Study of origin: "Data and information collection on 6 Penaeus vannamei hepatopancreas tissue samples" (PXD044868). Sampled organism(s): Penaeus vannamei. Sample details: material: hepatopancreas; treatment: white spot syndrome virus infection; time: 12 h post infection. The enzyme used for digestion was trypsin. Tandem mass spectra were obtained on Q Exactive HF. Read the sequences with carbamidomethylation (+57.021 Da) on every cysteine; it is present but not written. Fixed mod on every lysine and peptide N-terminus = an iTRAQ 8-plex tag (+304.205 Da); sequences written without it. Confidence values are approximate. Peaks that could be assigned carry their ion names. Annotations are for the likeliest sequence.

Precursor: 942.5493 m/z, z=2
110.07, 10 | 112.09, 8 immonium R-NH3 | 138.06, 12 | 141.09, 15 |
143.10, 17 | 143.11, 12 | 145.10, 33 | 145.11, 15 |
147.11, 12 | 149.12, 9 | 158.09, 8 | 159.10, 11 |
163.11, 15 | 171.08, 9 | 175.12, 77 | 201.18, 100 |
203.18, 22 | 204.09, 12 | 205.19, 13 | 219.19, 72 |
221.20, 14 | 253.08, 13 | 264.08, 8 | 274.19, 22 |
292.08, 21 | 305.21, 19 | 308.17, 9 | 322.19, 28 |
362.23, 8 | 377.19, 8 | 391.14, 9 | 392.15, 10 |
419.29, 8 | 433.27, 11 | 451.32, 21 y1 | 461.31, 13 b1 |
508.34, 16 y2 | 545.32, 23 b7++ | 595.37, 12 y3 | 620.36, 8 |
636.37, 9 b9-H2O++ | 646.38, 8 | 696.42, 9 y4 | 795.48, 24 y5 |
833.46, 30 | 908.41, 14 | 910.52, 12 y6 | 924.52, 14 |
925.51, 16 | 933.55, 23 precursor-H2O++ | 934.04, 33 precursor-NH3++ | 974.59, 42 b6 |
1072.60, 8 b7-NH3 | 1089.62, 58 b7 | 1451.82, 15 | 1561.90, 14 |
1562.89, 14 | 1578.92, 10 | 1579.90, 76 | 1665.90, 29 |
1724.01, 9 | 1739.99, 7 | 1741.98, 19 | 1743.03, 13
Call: RVVLSDDVTSGK (prob. 99%)
PTMs: only the fixed ones | Elemental formula: C67[13C]14H142N22[15N]2O26 | Theoretical neutral mass: 1883.0937 Da | Precursor mass error: -5.1 ppm | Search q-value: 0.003 | Precursor neutral mass: 1883.084 Da | Residues the ladder does not order: V2-D6